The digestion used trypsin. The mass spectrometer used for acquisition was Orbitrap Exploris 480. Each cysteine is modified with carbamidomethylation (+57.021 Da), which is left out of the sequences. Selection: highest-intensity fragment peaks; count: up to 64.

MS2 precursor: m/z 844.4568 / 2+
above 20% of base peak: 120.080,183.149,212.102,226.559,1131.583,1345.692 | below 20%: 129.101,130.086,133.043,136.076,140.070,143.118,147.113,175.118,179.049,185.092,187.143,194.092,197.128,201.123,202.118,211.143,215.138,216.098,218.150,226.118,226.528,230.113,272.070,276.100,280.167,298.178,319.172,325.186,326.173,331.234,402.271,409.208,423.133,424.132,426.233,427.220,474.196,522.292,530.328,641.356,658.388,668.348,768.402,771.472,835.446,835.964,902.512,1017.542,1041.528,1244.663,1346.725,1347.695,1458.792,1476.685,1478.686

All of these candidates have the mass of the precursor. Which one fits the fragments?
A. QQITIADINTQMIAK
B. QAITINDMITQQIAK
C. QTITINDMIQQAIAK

C, that is, QTITINDMIQQAIAK. Matched b and y ions per candidate: 3 for A, 4 for B and 13 for C.

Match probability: 99%
Annotated peaks: 129.10 -> y(1)-H2O | 130.09 -> y(1)-NH3 | 147.11 -> y(1) | 187.14 -> internal TI-CO | 197.13 -> internal TI-H2O | 201.12 -> y(2)-NH3 | 202.12 -> a(2) | 212.10 -> b(2)-H2O | 215.14 -> internal TI | 218.15 -> y(2) | 230.11 -> b(2) | 325.19 -> b(3)-H2O | 326.17 -> b(3)-NH3 | 331.23 -> y(3) | 402.27 -> y(4) | 426.23 -> b(4)-H2O | 427.22 -> b(4)-NH3 | 530.33 -> y(5) | 641.36 -> y(6)-NH3 | 658.39 -> y(6) | 771.47 -> y(7) | 835.45 -> parent-H2O 2+ | 902.51 -> y(8) | 1017.54 -> y(9) | 1131.58 -> y(10) | 1244.66 -> y(11) | 1458.79 -> y(13)